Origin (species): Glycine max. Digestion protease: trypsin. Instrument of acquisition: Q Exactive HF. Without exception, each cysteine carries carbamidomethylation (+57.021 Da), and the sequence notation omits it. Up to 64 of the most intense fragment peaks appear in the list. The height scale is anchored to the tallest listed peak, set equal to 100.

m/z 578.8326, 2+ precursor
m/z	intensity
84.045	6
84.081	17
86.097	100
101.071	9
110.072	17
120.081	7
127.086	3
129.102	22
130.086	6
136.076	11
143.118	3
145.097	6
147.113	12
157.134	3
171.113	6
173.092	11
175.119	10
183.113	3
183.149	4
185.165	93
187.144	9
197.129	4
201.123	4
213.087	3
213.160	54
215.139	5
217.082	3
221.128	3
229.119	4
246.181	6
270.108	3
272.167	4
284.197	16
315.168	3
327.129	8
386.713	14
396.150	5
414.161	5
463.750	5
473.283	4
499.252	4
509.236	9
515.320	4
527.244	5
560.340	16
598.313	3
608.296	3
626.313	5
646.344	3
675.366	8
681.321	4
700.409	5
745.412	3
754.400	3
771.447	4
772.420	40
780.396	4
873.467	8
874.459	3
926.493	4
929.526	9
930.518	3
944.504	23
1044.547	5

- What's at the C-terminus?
  Lysine [K].

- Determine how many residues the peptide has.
  Length: 12 residues.

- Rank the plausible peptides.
  LVATPDGGSIVK
Reliability: almost certain, 99%
Runners-up: nothing close

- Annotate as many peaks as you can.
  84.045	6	?
84.081	17	imm(K-NH3)
86.097	100	imm(L/I)
101.071	9	?
110.072	17	?
120.081	7	?
127.086	3	?
129.102	22	y1-H2O
130.086	6	y1-NH3
136.076	11	?
143.118	3	int(VA-CO)
145.097	6	int(AT-CO)
147.113	12	y1
157.134	3	?
171.113	6	int(VA)
173.092	11	int(AT)
175.119	10	?
183.113	3	int(SI-H2O)
183.149	4	?
185.165	93	a2
187.144	9	?
197.129	4	?
201.123	4	int(SI)
213.087	3	int(PD)
213.160	54	b2
215.139	5	?
217.082	3	?
221.128	3	?
229.119	4	?
246.181	6	y2
270.108	3	int(PDG)
272.167	4	?
284.197	16	b3
315.168	3	int(GGSI)
327.129	8	int(PDGG)
386.713	14	y8²⁺
396.150	5	?
414.161	5	int(PDGGS)
463.750	5	y10-H2O²⁺
473.283	4	?
499.252	4	?
509.236	9	?
515.320	4	?
527.244	5	int(PDGGSI)
560.340	16	y6
598.313	3	?
608.296	3	?
626.313	5	?
646.344	3	?
675.366	8	y7
681.321	4	?
700.409	5	?
745.412	3	?
754.400	3	?
771.447	4	?
772.420	40	y8
780.396	4	b9-H2O
873.467	8	y9
874.459	3	?
926.493	4	y10-H2O
929.526	9	?
930.518	3	?
944.504	23	y10
1044.547	5	?

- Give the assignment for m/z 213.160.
  m/z 213.160 is assigned as b2, that is, the first 2 residues (LV), charge 1+.